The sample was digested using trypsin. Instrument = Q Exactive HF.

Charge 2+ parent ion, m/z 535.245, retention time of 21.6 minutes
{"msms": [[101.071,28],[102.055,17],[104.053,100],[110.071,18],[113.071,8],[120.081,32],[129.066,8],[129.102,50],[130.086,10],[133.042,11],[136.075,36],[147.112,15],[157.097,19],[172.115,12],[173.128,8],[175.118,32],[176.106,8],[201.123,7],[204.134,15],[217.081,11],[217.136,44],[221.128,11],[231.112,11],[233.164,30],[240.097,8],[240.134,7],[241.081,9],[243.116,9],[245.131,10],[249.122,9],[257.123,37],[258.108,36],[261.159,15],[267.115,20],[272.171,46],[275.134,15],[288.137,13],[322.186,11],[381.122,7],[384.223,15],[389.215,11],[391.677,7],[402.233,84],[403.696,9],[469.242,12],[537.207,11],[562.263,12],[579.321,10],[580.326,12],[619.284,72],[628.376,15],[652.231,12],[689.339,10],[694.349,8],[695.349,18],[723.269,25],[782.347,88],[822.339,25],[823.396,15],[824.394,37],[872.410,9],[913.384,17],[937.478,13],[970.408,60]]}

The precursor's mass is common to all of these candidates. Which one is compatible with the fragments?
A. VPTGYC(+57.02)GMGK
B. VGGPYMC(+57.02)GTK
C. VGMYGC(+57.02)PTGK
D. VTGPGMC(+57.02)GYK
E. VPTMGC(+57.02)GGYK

Answer C: VGMYGC(+57.02)PTGK. b and y ions matched: 3 for A, 5 for B, 11 for C, 3 for D and 2 for E.

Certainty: very strong, 99%
Fragment matches: 104.053 Imm-M | 129.102 a2 | 130.086 y1-NH3 | 133.042 Imm-C(cam) | 136.075 Imm-Y | 147.112 y1 | 157.097 b2 | 204.134 y2 | 288.137 b3 | 381.122 int(YGC(+57.02)) | 384.223 y4-H2O | 391.677 y7 2+ | 402.233 y4 | 562.263 y5 | 619.284 y6 | 782.347 y7 | 913.384 y8 | 970.408 y9